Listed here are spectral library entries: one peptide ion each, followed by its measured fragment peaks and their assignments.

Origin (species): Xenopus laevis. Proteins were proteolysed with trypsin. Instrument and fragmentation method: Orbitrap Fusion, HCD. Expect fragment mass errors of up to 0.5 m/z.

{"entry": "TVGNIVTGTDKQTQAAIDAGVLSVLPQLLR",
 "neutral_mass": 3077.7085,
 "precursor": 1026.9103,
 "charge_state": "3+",
 "msms": [
  {"mz": 129.18, "rel_int": 14},
  {"mz": 173.11, "rel_int": 16, "assignment": "a2"},
  {"mz": 201.13, "rel_int": 14, "assignment": "b2"},
  {"mz": 372.13, "rel_int": 15, "assignment": "b4"},
  {"mz": 467.19, "rel_int": 13, "assignment": "b5-H2O"},
  {"mz": 485.20, "rel_int": 22, "assignment": "b5"},
  {"mz": 584.41, "rel_int": 13, "assignment": "b6"},
  {"mz": 626.37, "rel_int": 90, "assignment": "y5"},
  {"mz": 627.34, "rel_int": 41, "assignment": "y5 iso1"},
  {"mz": 739.41, "rel_int": 46, "assignment": "y6"},
  {"mz": 740.45, "rel_int": 29},
  {"mz": 784.46, "rel_int": 17, "assignment": "b16-H2O^2+"},
  {"mz": 793.65, "rel_int": 20, "assignment": "b16^2+"},
  {"mz": 813.10, "rel_int": 13},
  {"mz": 838.54, "rel_int": 37, "assignment": "y7"},
  {"mz": 839.51, "rel_int": 25, "assignment": "y7 iso1"},
  {"mz": 867.13, "rel_int": 13},
  {"mz": 925.53, "rel_int": 100, "assignment": "y8"},
  {"mz": 926.52, "rel_int": 48, "assignment": "y8 iso1"},
  {"mz": 927.61, "rel_int": 18},
  {"mz": 931.43, "rel_int": 18},
  {"mz": 932.57, "rel_int": 19},
  {"mz": 971.68, "rel_int": 22, "assignment": "b20^2+"},
  {"mz": 1002.75, "rel_int": 15},
  {"mz": 1015.64, "rel_int": 18},
  {"mz": 1038.60, "rel_int": 79, "assignment": "y9"},
  {"mz": 1039.64, "rel_int": 52, "assignment": "y9 iso1"},
  {"mz": 1040.67, "rel_int": 18},
  {"mz": 1137.77, "rel_int": 24, "assignment": "y10"},
  {"mz": 1138.73, "rel_int": 16, "assignment": "y10 iso1"},
  {"mz": 1166.97, "rel_int": 14},
  {"mz": 1194.72, "rel_int": 38, "assignment": "y11"},
  {"mz": 1195.69, "rel_int": 33, "assignment": "y11 iso1"},
  {"mz": 1196.60, "rel_int": 16},
  {"mz": 1265.79, "rel_int": 18, "assignment": "y12"},
  {"mz": 1266.74, "rel_int": 15, "assignment": "y12 iso1"},
  {"mz": 1298.28, "rel_int": 16},
  {"mz": 1359.92, "rel_int": 16},
  {"mz": 1380.88, "rel_int": 34, "assignment": "y13"},
  {"mz": 1381.78, "rel_int": 33, "assignment": "y13 iso1"}
]}
Confidence: very strong, 99%